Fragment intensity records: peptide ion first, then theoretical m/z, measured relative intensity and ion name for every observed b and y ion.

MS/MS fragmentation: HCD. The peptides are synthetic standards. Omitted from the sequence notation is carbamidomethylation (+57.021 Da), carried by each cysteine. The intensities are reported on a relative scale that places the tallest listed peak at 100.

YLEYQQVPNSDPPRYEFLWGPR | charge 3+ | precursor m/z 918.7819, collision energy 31
1417.738[5%] [y11]  1239.595[4%] [y20^2]  1175.074[4%] [y19^2]  1093.542[4%] [y18^2]  1029.513[7%] [y17^2]  1021.499[6%] [b8]
965.484[9%] [y16^2]  924.446[2%] [b7]  915.950[35%] [y15^2]  904.468[1%] [y7]  825.378[2%] [b6]  775.425[2%] [y6]
709.372[100%] [y11^2]  697.319[3%] [b5]  660.846[1%] [y10^2]  612.320[2%] [y9^2]  569.261[3%] [b4]  406.197[16%] [b3]
277.155[19%] [b2]  272.172[1%] [y2]  175.119[3%] [y1]

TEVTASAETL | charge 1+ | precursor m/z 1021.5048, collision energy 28
789.362[13%] [b8]  660.320[14%] [b7]  589.283[22%] [b6]  502.251[46%] [b5]  431.214[39%] [b4]  362.192[6%] [y3]
330.166[58%] [b3]  233.150[17%] [y2]  231.098[100%] [b2]  132.102[5%] [y1]

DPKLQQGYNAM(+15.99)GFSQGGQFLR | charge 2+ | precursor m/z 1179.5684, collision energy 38
1314.626[7%] [y12]  1096.553[100%] [y10]  1039.532[21%] [y9]  930.468[5%] [b8]  892.464[79%] [y8]  805.432[43%] [y7]
677.373[73%] [y6]  620.352[33%] [y5]  582.325[25%] [b5]  563.330[9%] [y4]  454.266[74%] [b4]  435.271[27%] [y3]
341.182[80%] [b3]  288.203[17%] [y2]  213.087[44%] [b2]  175.119[62%] [y1]

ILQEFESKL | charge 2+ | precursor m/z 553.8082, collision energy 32
993.525[55%] [y8]  975.515[3%] [b8]  880.441[100%] [y7]  760.388[2%] [b6]  752.383[56%] [y6]  623.340[48%] [y5]
497.266[6%] [y8^2]  484.277[4%] [b4]  476.271[21%] [y4]  440.724[8%] [y7^2]  355.234[14%] [b3]  347.229[51%] [y3]
312.174[6%] [y5^2]  260.197[25%] [y2]  227.175[52%] [b2]  132.102[14%] [y1]

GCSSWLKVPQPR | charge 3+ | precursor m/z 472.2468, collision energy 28
918.450[2%] [b8]  837.531[6%] [y7]  819.382[1%] [b7]  724.446[17%] [y6]  691.287[2%] [b6]  679.356[1%] [y11^2]
599.341[100%] [y10^2]  596.352[21%] [y5]  578.203[1%] [b5]  555.825[17%] [y9^2]  512.309[11%] [y8^2]  497.283[61%] [y4]
459.729[1%] [b8^2]  419.269[6%] [y7^2]  400.230[2%] [y3]  362.727[3%] [y6^2]  305.091[2%] [b3]  298.679[1%] [y5^2]
272.172[7%] [y2]  249.145[13%] [y4^2]  218.059[16%] [b2]  175.119[2%] [y1]

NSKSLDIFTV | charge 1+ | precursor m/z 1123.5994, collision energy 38
645.320[67%] [b6]  530.293[48%] [b5]  417.209[100%] [b4]  330.177[42%] [b3]  219.134[13%] [y2]  202.082[28%] [b2]

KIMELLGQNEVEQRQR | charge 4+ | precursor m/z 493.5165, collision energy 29
913.518[1%] [b8]  799.916[1%] [y13^2]  785.459[2%] [b7]  735.395[1%] [y12^2]  728.438[6%] [b6]  678.853[12%] [y11^2]
622.311[100%] [y10^2]  615.353[42%] [b5]  593.800[18%] [y9^2]  577.293[1%] [y14^3]  529.771[42%] [y8^2]  514.284[1%] [b9^2]
502.269[11%] [b4]  472.749[11%] [y7^2]  452.904[1%] [y11^3]  415.209[1%] [y10^3]  408.228[9%] [y6^2]  396.202[1%] [y9^3]
393.233[1%] [b7^2]  373.227[2%] [b3]  364.722[1%] [b6^2]  358.694[3%] [y5^2]  353.516[1%] [y8^3]  303.178[1%] [y2]
294.172[3%] [y4^2]  242.186[1%] [b2]  230.143[1%] [y3^2]  175.119[5%] [y1]

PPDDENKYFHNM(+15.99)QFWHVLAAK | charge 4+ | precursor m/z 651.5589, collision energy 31
904.440[23%] [y14^2]  890.375[25%] [b14^2]  836.058[100%] [y20^3]  824.478[30%] [y7]  822.909[23%] [y13^2]  819.708[19%] [b20^3]
803.708[17%] [y19^3]  796.347[72%] [b7]  796.029[33%] [b19^3]  772.349[35%] [b18^3]  749.375[30%] [y12^2]  734.655[21%] [b17^3]
701.632[37%] [b16^3]  680.845[21%] [y11^2]  645.994[33%] [y15^3]  638.398[52%] [y6]  622.273[13%] [b10^2]  501.340[28%] [y5]
499.919[13%] [y12^3]  402.271[32%] [y4]  319.703[32%] [y6^2]  289.187[22%] [y3]  218.150[17%] [y2]  147.113[84%] [y1]

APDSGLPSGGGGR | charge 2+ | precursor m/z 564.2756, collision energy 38
1056.507[1%] [y12]  959.454[19%] [y11]  844.427[18%] [y10]  782.368[1%] [b9]  757.395[13%] [y9]  700.374[7%] [y8]
587.290[100%] [y7]  541.262[2%] [b6]  528.757[4%] [y12^2]  490.237[5%] [y6]  428.178[5%] [b5]  403.205[3%] [y5]
371.156[2%] [b4]  346.183[1%] [y4]  294.148[4%] [y7^2]  284.124[7%] [b3]  232.140[1%] [y2]  175.119[8%] [y1]
169.097[8%] [b2]

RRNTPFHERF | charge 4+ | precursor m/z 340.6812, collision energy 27
832.410[3%] [y6]  735.357[7%] [y5]  625.353[4%] [b5]  588.289[53%] [y4]  519.765[2%] [b8^2]  467.233[3%] [y7^2]
455.244[8%] [b7^2]  451.230[100%] [y3]  416.709[10%] [y6^2]  398.879[4%] [b9^3]  386.714[91%] [b6^2]  368.182[3%] [y5^2]
322.187[20%] [y2]  313.180[6%] [b5^2]  303.832[9%] [b7^3]  294.648[30%] [y4^2]  264.654[85%] [b4^2]  214.130[8%] [b3^2]
166.086[12%] [y1]  157.108[3%] [b2^2]

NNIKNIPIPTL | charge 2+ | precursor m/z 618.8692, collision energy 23
1105.636[1%] [b10]  1008.645[2%] [y9]  907.536[71%] [b8]  895.561[4%] [y8]  794.452[3%] [b7]  697.399[16%] [b6]
653.423[1%] [y6]  584.315[1%] [b5]  561.848[1%] [y10^2]  553.322[3%] [b10^2]  540.339[6%] [y5]  502.798[3%] [b9^2]
470.272[1%] [b4]  454.272[1%] [b8^2]  443.286[1%] [y4]  397.730[4%] [b7^2]  349.203[1%] [b6^2]  342.177[4%] [b3]
330.202[100%] [y3]  233.150[3%] [y2]  229.093[5%] [b2]  132.102[1%] [y1]

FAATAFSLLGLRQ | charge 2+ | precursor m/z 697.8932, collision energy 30
1248.710[6%] [b12]  1247.711[6%] [y12]  1176.674[31%] [y11]  1105.636[40%] [y10]  1004.589[54%] [y9]  933.552[100%] [y8]
809.419[2%] [b8]  786.483[81%] [y7]  699.451[28%] [y6]  696.335[2%] [b7]  609.303[3%] [b6]  586.367[52%] [y5]
473.283[75%] [y4]  467.279[1%] [y8^2]  462.235[14%] [b5]  416.262[8%] [y3]  391.198[20%] [b4]  303.178[21%] [y2]
290.150[38%] [b3]  219.113[93%] [b2]  147.076[8%] [y1]